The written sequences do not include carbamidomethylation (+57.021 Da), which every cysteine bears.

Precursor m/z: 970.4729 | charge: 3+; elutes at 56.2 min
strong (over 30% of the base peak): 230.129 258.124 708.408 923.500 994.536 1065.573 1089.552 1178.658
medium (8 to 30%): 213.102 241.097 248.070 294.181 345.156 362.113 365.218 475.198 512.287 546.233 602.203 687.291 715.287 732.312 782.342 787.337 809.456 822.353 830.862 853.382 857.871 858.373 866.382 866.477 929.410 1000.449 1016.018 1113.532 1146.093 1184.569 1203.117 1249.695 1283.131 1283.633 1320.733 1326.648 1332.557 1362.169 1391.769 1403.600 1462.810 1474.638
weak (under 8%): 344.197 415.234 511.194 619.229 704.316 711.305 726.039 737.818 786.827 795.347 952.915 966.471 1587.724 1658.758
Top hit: WASCNIFSTQDHAAAAIAAGGTPVFAFK
Confidence: 99%
Other possibilities: none close
Modified residues: only the fixed ones
Precursor error: +0.1 ppm
Backbone bonds with an ion: 21 of 27
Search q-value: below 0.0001
Source protein: Adenosylhomocysteinase (ahcY, Q0KF25)
Residues: 80-107
Taxon: Cupriavidus necator
Residues the ladder does not order: S8-H12, P23-V24, F27-K28
Marked peaks: a2+ (230.129); internal SC (248.070); b2+ (258.124); y2+ (294.181); internal PVF (344.197); b3+ (345.156); internal SCN (362.113); y3+ (365.218); internal PVFA (415.234); internal SCNI (475.198); y4+ (512.287); b5-NH3+ (602.203); b5+ (619.229); a6+ (704.316); y6+ (708.408); b6-NH3+ (715.287); b6+ (732.312); b14-NH3++ (786.827); b14++ (795.347); y7+ (809.456); b15-NH3++ (822.353); b15++ (830.862); b16-NH3++ (857.871); b16-NH3++ M+1 (858.373); b16++ (866.382); y8+ (866.477); y9+ (923.500); y10+ (994.536); y21++ (1016.018); y11+ (1065.573); y22++ (1089.552); y23++ (1146.093); y12+ (1178.658); y24++ (1203.117); y13+ (1249.695); y25++ (1283.131); y25++ M+1 (1283.633); y14+ (1320.733); y26++ (1326.648); y27++ (1362.169); y15+ (1391.769); y16+ (1462.810)

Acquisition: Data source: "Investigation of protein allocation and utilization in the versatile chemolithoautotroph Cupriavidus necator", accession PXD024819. The analysed material came from Cupriavidus necator H16. Protein cleavage by trypsin. Instrument = Q Exactive HF; fragmentation = HCD.